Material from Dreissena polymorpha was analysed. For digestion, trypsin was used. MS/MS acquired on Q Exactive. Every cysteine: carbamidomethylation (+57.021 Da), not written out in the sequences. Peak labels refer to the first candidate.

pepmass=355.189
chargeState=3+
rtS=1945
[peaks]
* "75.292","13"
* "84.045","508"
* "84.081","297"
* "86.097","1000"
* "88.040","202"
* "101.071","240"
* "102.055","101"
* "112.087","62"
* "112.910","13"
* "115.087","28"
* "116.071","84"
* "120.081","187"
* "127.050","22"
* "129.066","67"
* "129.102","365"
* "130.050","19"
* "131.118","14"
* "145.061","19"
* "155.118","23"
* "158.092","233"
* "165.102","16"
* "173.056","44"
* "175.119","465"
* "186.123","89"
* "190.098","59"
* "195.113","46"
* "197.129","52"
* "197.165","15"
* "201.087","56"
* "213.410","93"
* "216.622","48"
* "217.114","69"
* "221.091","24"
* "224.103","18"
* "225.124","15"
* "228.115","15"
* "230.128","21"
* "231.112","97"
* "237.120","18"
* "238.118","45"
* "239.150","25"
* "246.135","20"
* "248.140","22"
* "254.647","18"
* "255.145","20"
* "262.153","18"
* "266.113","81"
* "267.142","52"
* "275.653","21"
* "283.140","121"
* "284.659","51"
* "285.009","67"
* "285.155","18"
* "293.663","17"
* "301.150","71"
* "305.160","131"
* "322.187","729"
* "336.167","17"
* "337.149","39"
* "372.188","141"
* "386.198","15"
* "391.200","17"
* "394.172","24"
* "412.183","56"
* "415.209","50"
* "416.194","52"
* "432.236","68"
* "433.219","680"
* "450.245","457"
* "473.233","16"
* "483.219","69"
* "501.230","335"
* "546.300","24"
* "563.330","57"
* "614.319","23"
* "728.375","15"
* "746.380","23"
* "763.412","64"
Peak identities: y1 at 175.119; y2 at 322.187; y3 at 450.245; y4 at 563.330; y6 at 763.412; b2 at 173.056; b3 at 301.150; b4 at 372.188; b5 at 501.230; b6 at 614.319; y1-NH3 at 158.092; y2-NH3 at 305.160; y3-H2O at 432.236; y3-NH3 at 433.219; y3-NH3^2 at 217.114; y4-NH3 at 546.300; y6-NH3 at 746.380; b3-H2O at 283.140; b5-H2O at 483.219; a1 at 88.040; a2 at 145.061; a5 at 473.233; int GK at 186.123; int AE at 201.087; imm E-H2O at 84.045; imm K-NH3 at 84.081; imm L/I at 86.097; imm Q at 101.071; imm E at 102.055; imm R-NH3 at 112.087; imm F at 120.081
Match: DGKAELQFR (prob. 99%)
Elemental formula: C46H74N14O15
Monoisotopic mass: 1062.5458 Da
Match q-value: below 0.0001
Source protein: Transglutaminase-like domain-containing protein (DPMN_165243, A0A9D4EVQ6)
Residues: 993-1001
Organism: Dreissena polymorpha